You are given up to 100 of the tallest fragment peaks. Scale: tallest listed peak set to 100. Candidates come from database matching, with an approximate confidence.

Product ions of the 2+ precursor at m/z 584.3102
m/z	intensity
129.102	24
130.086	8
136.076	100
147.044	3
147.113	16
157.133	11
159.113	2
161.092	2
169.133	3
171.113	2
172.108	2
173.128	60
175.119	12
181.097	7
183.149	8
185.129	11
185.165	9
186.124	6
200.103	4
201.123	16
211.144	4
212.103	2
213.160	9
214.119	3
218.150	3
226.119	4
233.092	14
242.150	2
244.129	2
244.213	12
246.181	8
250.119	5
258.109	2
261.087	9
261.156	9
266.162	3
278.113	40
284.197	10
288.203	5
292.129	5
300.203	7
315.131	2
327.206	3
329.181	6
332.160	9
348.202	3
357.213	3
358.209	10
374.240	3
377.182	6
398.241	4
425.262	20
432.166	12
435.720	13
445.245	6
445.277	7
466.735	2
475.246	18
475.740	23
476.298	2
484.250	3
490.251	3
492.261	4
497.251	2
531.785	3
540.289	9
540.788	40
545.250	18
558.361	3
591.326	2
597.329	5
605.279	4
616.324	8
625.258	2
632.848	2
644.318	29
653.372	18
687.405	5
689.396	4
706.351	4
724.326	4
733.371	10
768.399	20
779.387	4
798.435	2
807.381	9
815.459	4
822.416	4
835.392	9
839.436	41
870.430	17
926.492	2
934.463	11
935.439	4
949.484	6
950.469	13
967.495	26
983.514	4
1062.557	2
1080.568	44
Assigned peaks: 175.12 [y1]; 288.20 [y2]; 425.26 [y3]; 540.29 [y4]; 653.37 [y5]; 768.40 [y6]; 839.44 [y7]; 967.50 [y8]; 484.25 [y8^2]; 540.79 [y9^2]; 201.12 [b2]; 329.18 [b3]; 497.25 [b9^2]; 822.42 [y7-NH3]; 949.48 [y8-H2O]; 950.47 [y8-NH3]; 475.25 [y8-H2O^2]; 475.74 [y8-NH3^2]; 531.79 [y9-H2O^2]; 173.13 [a2]; 315.13 [int(QAD)]
Potential peptides:
  SLQADLDHLR (near certain)
Modified residues: none | Theoretical neutral mass: 1166.6044 Da | Mass error: +1.3 ppm | Intensity explained: 34% | Protein: 26s proteasome subunit P45 family protein, putative (EHI_177320, C4LY36) | Protein positions: 17-26 | Organism: Entamoeba histolytica | Precursor neutral mass: 1166.606 Da | Stretches of unproven order: none
Probable co-eluting peptide: RC(cam)DLVYQQEIALNK/3 at m/z 583.97, with 147.11 [y1]; 261.16 [y2]; 374.24 [y3]; 432.17 [b3]; 445.28 [y4]; 545.25 [b4]; 558.36 [y5]; 644.32 [b5]; 687.41 [y6]; 807.38 [b6]; 815.46 [y7]; 935.44 [b7]

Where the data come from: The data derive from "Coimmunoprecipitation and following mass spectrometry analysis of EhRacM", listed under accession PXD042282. The sample is from Entamoeba histolytica HM-1:IMSS. The sample: strain: HM-1:IMSS; material: trophozoites; genotype: empty vector (pEhEx-HA mock); treatment: DSP crosslinking; medium: BIS medium; extract: anti-HA co-immunoprecipitation eluate. Digestion protease: trypsin. Instrument: Orbitrap Fusion Lumos.